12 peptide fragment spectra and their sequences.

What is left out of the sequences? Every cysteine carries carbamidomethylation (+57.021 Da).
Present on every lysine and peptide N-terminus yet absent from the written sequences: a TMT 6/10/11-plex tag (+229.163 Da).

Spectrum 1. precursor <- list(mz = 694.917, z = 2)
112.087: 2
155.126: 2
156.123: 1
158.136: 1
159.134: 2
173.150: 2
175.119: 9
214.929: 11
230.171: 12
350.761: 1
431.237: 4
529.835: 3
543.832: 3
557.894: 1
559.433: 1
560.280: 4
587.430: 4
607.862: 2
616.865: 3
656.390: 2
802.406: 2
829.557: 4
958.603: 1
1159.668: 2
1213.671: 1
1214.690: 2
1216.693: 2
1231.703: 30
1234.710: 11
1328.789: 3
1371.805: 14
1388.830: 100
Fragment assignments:
- 175.119: y1
- 431.237: y3
- 560.280: y4
- 802.406: y6
- 587.430: b1
- 829.557: b3
- 958.603: b4
- 543.832: b5^2+
- 607.862: b6^2+
- 559.433: a1
- 1388.830: precursor
- 112.087: immonium R-NH3
- 230.171: cleaved tag
Candidates:
* KLEEQQR, fairly high, 90%
Bond coverage: 5 of 6; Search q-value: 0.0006

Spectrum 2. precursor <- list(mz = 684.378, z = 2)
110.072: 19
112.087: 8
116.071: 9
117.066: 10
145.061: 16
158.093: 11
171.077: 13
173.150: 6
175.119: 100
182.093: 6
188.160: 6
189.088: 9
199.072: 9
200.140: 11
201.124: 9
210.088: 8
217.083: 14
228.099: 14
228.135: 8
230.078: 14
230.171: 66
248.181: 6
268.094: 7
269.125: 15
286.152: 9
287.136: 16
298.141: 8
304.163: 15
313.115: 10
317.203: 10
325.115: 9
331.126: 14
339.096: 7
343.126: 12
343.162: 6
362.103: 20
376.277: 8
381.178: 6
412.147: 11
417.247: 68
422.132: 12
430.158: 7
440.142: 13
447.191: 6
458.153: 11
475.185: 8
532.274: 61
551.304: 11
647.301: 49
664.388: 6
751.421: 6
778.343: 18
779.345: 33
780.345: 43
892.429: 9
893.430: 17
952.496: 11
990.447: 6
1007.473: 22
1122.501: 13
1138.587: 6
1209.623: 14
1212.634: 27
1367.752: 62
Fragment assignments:
- 175.119: y1
- 317.203: b1
- 551.304: b3
- 664.388: b4
- 751.421: b5
- 952.496: b7
- 158.093: y1-NH3
- 286.152: y2-NH3
- 1367.752: precursor
- 112.087: immonium R-NH3
- 230.171: cleaved tag
Candidates:
* SFSISSNLQR, high, 99%
Bond coverage: 6 of 9; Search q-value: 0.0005

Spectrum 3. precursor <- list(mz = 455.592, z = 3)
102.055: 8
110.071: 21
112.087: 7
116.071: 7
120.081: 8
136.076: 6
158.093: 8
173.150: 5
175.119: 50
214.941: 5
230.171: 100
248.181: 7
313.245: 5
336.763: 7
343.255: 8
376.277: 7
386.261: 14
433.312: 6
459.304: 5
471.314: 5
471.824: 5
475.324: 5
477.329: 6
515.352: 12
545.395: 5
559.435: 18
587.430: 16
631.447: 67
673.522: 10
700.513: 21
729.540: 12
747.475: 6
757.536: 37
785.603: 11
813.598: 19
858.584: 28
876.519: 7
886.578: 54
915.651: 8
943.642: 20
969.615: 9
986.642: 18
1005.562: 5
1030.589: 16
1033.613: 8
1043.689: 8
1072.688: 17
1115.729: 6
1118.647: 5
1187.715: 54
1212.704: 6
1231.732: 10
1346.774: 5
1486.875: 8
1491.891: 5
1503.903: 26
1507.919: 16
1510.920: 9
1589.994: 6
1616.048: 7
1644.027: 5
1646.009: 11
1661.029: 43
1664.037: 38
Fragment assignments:
- 343.255: b1
- 757.536: b3
- 886.578: b4
- 1033.613: b5
- 969.615: b5-CH4SO
- 729.540: a3
- 858.584: a4
- 102.055: immonium E
- 230.171: cleaved tag
Candidates:
* IGKEM[Oxidation]QNA, fairly high, 85%
Bond coverage: 4 of 7; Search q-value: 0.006

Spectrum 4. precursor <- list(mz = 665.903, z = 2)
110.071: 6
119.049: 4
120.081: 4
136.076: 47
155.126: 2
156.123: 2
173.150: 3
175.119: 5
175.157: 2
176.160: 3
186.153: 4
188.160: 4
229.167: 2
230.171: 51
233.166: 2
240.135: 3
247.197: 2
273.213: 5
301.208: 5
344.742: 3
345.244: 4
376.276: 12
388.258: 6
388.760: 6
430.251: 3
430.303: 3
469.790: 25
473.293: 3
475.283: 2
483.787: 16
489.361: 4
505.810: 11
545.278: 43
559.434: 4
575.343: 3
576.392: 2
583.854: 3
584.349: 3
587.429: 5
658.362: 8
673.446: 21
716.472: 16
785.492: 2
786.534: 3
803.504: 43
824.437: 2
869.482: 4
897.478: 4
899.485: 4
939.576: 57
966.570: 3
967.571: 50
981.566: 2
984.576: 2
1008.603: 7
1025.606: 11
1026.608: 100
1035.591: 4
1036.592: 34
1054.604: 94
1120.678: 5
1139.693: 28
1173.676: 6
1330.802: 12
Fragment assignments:
- 376.276: y1
- 489.361: y2
- 576.392: y3
- 673.446: y4
- 786.534: y5
- 301.208: b1
- 430.251: b2
- 545.278: b3
- 658.362: b4
- 824.437: b6-H2O
- 273.213: a1
- 1330.802: precursor
- 230.171: cleaved tag
Candidates:
* AEDIPSLK, fairly high, 90%
Bond coverage: 7 of 7; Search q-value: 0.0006

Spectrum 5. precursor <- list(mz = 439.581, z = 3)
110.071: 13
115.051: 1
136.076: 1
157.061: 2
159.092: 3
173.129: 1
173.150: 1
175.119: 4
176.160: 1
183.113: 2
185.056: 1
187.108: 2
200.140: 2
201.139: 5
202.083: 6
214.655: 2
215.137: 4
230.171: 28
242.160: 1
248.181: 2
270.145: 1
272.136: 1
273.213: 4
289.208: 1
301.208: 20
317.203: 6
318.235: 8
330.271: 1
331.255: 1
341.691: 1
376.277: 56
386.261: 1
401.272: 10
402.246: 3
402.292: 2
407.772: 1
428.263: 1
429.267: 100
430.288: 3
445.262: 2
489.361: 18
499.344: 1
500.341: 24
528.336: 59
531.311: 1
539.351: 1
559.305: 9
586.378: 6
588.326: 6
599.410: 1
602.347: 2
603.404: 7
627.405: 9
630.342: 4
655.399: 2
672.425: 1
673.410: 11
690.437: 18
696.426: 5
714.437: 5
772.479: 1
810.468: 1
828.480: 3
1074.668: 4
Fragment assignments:
- 175.119: y1
- 402.246: y3
- 588.326: y4
- 317.203: b1
- 445.262: b3
- 559.305: b4
- 630.342: b5
- 272.136: y2-NH3
- 289.208: a1
- 531.311: a4
- 602.347: a5
- 159.092: immonium W
- 230.171: cleaved tag
Candidates:
* SAGNAVWLNR, fairly high, 90%
Bond coverage: 7 of 9; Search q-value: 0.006

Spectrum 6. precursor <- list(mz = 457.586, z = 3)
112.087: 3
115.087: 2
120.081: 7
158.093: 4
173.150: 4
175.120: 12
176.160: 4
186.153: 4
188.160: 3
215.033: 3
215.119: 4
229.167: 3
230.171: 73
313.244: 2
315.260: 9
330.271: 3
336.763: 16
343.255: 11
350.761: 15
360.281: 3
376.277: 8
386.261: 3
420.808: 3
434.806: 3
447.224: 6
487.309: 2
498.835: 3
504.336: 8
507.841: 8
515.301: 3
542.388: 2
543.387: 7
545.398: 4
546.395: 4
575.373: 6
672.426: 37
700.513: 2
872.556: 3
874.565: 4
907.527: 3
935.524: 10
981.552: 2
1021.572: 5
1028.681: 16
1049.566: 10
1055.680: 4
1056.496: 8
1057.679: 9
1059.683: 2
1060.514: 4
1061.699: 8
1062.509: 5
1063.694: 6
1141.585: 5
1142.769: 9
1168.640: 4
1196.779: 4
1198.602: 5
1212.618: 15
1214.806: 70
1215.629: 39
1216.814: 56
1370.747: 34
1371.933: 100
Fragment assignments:
- 175.120: y1
- 981.552: y6
- 447.224: b2
- 935.524: b4
- 1049.566: b5
- 158.093: y1-NH3
- 907.527: a4
- 1021.572: a5
- 1370.747: precursor
- 112.087: immonium R-NH3
- 120.081: immonium F
- 230.171: cleaved tag
Candidates:
* CGMKNFR, fairly high, 90%
Bond coverage: 5 of 6; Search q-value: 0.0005

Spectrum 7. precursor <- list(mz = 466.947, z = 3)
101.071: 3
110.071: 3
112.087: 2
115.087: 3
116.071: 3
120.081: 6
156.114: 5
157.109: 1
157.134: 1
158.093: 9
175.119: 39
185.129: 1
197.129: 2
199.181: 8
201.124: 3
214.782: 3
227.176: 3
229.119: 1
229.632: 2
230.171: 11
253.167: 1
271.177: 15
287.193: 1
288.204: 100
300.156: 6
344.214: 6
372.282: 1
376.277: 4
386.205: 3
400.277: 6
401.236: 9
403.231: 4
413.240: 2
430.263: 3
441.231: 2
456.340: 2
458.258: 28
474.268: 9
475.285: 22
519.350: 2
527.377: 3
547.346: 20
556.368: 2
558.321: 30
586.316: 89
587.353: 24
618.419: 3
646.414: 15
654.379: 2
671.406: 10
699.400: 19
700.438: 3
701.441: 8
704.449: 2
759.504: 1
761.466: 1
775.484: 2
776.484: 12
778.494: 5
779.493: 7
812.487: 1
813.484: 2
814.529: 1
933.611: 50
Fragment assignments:
- 175.119: y1
- 288.204: y2
- 403.231: y3
- 474.268: y4
- 587.353: y5
- 700.438: y6
- 344.214: b1
- 401.236: b2
- 458.258: b3
- 586.316: b4
- 699.400: b5
- 812.487: b6
- 157.109: y1-H2O
- 158.093: y1-NH3
- 271.177: y2-NH3
- 386.205: y3-NH3
- 441.231: b3-NH3
- 430.263: a3
- 558.321: a4
- 671.406: a5
- 157.134: internal IA-CO
- 185.129: internal IA
- 199.181: internal IL-CO
- 201.124: internal DL-CO
- 227.176: internal IL
- 229.119: internal DL
- 300.156: internal IAD
- 413.240: internal LIAD
- 101.071: immonium Q
- 112.087: immonium R-NH3
- 230.171: cleaved tag
Candidates:
* NGGQILIADLR, high, 99%
Bond coverage: 10 of 10; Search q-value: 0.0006

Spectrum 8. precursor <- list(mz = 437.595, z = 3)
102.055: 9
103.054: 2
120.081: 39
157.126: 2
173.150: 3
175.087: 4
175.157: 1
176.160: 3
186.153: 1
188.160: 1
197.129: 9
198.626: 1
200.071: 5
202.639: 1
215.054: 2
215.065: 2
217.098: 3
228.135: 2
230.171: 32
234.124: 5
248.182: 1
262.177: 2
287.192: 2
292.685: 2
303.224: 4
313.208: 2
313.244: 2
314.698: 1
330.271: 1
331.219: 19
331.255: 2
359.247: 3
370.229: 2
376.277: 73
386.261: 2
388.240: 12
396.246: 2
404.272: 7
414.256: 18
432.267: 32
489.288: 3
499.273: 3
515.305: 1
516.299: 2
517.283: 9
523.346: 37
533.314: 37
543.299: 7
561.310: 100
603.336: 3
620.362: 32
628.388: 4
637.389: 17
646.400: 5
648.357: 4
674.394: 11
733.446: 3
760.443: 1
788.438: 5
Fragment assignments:
- 376.277: y1
- 523.346: y2
- 262.177: y2^2+
- 637.389: y3
- 331.219: b1
- 432.267: b2
- 561.310: b3
- 674.394: b4
- 788.438: b5
- 359.247: y1-NH3
- 620.362: y3-NH3
- 733.446: y4-NH3
- 414.256: b2-H2O
- 543.299: b3-H2O
- 303.224: a1
- 404.272: a2
- 533.314: a3
- 646.400: a4
- 760.443: a5
- 228.135: internal IN
- 102.055: immonium E
- 120.081: immonium F
- 230.171: cleaved tag
Candidates:
* TTEINFK, high, 99%
Bond coverage: 6 of 6; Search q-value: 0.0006

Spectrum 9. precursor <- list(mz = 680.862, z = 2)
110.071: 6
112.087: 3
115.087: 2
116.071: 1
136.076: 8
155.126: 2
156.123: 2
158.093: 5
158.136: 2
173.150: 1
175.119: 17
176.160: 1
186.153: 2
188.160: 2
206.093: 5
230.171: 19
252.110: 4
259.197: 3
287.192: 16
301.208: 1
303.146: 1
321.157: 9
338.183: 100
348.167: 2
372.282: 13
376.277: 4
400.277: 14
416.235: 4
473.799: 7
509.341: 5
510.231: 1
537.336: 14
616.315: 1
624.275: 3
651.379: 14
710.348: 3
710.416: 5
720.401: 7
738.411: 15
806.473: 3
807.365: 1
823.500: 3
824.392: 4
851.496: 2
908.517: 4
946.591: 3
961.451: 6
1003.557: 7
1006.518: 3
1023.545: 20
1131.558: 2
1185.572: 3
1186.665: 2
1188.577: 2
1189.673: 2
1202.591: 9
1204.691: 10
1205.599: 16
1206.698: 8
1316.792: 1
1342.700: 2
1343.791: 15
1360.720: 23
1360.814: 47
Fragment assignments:
- 175.119: y1
- 338.183: y2
- 510.231: y4
- 710.348: y6
- 824.392: y7
- 961.451: y8
- 287.192: b1
- 400.277: b2
- 537.336: b3
- 651.379: b4
- 738.411: b5
- 851.496: b6
- 908.517: b7
- 1023.545: b8
- 158.093: y1-NH3
- 321.157: y2-NH3
- 807.365: y7-NH3
- 720.401: b5-H2O
- 1006.518: b8-NH3
- 259.197: a1
- 372.282: a2
- 509.341: a3
- 710.416: a5
- 823.500: a6
- 1360.720: precursor
- 252.110: internal HN
- 110.071: immonium H
- 112.087: immonium R-NH3
- 136.076: immonium Y
- 230.171: cleaved tag
Candidates:
* GIHNSIGDYR, high, 99%
Bond coverage: 9 of 9; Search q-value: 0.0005

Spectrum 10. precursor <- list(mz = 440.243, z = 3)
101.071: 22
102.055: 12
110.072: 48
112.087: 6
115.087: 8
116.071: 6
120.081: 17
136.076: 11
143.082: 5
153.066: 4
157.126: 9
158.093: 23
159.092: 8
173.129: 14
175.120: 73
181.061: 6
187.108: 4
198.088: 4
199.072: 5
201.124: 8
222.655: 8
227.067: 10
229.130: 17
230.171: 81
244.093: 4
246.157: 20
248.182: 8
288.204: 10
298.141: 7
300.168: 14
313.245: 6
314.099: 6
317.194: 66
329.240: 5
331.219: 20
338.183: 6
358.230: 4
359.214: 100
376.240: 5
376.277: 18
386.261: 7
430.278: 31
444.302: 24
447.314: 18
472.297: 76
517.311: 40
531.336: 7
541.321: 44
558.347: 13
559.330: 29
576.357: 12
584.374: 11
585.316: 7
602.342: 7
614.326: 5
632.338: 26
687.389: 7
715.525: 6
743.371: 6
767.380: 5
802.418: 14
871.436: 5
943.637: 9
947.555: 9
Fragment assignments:
- 175.120: y1
- 246.157: y2
- 317.194: y3
- 430.278: y4
- 517.311: y5
- 632.338: y6
- 359.214: b1
- 472.297: b2
- 559.330: b3
- 687.389: b4
- 802.418: b5
- 158.093: y1-NH3
- 229.130: y2-NH3
- 300.168: y3-NH3
- 614.326: y6-H2O
- 743.371: y7-NH3
- 541.321: b3-H2O
- 871.436: b6-H2O
- 331.219: a1
- 444.302: a2
- 531.336: a3
- 115.087: internal AA-CO
- 143.082: internal AA
- 173.129: internal IS-CO
- 201.124: internal IS
- 244.093: internal QD
- 101.071: immonium Q
- 102.055: immonium E
- 112.087: immonium R-NH3
- 230.171: cleaved tag
Candidates:
* EISQDSLAAR, high, 99%
Bond coverage: 9 of 9; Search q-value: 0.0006

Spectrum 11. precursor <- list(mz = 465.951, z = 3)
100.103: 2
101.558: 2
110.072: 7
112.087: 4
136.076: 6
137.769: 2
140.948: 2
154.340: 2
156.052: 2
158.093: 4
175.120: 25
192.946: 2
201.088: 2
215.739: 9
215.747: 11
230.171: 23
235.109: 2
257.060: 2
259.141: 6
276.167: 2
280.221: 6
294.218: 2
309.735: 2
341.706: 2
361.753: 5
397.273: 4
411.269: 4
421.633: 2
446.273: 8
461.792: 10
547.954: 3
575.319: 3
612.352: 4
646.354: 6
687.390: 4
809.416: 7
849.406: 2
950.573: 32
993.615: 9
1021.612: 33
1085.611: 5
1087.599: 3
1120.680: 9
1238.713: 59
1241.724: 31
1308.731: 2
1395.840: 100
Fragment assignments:
- 175.120: y1
- 276.167: y2
- 446.273: y4
- 575.319: y5
- 646.354: y6
- 809.416: y7
- 294.218: b1^2+
- 411.269: b3^2+
- 950.573: b4
- 1021.612: b5
- 1120.680: b6
- 158.093: y1-NH3
- 259.141: y2-NH3
- 993.615: a5
- 1395.840: precursor
- 112.087: immonium R-NH3
- 136.076: immonium Y
- 230.171: cleaved tag
Candidates:
* KYAEAVTR, high, 99%
Bond coverage: 7 of 7; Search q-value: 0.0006

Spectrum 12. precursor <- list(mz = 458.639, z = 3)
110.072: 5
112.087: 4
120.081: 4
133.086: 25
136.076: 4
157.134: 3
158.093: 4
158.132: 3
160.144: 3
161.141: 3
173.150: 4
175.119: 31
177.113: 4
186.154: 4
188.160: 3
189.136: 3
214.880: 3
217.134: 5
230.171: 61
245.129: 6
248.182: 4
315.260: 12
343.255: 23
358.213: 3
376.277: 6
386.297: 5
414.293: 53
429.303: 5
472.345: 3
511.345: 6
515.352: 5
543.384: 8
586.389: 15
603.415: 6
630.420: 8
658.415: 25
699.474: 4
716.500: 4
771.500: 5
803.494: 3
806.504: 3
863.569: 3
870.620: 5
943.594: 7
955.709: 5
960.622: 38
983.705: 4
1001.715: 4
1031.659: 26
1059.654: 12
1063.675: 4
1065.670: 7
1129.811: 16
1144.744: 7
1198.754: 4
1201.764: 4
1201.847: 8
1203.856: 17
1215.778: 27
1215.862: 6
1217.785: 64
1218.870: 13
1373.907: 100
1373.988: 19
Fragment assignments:
- 175.119: y1
- 603.415: y3
- 716.500: y4
- 863.569: y5
- 960.622: y6
- 1031.659: y7
- 343.255: b1
- 414.293: b2
- 511.345: b3
- 658.415: b4
- 771.500: b5
- 158.093: y1-NH3
- 515.352: y2-NH3
- 586.389: y3-NH3
- 699.474: y4-NH3
- 943.594: y6-NH3
- 315.260: a1
- 386.297: a2
- 630.420: a4
- 1373.907: precursor
- 358.213: internal PFI
- 112.087: immonium R-NH3
- 120.081: immonium F
- 230.171: cleaved tag
Candidates:
* LAPFIAKR, high, 99%
Bond coverage: 6 of 7; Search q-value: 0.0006

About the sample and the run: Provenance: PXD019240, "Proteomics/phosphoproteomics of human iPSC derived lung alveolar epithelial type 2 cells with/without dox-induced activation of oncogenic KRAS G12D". The biological material was derived from Homo sapiens. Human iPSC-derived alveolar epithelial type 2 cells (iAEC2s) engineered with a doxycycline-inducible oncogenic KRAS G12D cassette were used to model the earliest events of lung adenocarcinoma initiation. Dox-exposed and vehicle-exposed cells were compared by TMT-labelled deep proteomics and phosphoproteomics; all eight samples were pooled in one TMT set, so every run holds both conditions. The protease used was trypsin. Acquisition was done on Q Exactive HF-X. The peak lists were processed by MaxQuant, which moves fragments of known charge to their 1+ m/z.